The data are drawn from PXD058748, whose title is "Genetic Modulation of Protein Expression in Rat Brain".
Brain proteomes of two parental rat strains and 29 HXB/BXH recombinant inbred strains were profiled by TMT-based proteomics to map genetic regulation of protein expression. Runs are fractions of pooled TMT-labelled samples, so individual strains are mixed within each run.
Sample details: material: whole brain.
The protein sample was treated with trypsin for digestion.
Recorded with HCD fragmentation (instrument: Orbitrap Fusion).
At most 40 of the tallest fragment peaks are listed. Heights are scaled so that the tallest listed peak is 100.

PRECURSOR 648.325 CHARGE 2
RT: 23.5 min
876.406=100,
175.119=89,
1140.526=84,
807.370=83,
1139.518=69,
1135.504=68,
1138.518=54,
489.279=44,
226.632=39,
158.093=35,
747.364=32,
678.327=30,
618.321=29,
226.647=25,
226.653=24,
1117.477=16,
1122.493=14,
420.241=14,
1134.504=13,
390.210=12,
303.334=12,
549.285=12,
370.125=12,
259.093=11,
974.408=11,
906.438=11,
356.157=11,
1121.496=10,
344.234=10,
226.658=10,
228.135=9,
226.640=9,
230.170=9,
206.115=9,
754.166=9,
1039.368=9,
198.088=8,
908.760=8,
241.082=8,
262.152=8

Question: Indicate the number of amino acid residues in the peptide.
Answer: It has 8 residues.

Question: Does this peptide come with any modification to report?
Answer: Yes, the peptide has a TMTpro tag on the N-terminus.

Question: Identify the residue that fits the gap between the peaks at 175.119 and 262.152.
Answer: Measured gap 87.033 versus residue mass 87.032: a match to serine (S).

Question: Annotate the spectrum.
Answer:
175.12,y1
262.15,y2
390.21,y3
489.28,y4
618.32,y5
747.36,y6
876.41,y7
420.24,b1
549.29,b2
678.33,b3
807.37,b4
906.44,b5
158.09,y1-NH3
228.14,int(VQ)
241.08,int(EE-H2O)
259.09,int(EE)

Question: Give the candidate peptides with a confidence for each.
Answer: [TMTpro]-DEEEVQSR
Confidence: high

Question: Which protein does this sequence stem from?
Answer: Transient receptor potential cation channel subfamily M member 3 (Trpm3, A0A8I6ALW5), residues 882 to 889 (other genes whose proteins hold it: 1).

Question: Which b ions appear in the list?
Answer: b1, b2, b3, b4 and b5.

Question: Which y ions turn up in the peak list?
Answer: y1, y2, y3, y4, y5, y6 and y7.

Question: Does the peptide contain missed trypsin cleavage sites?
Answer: There are none.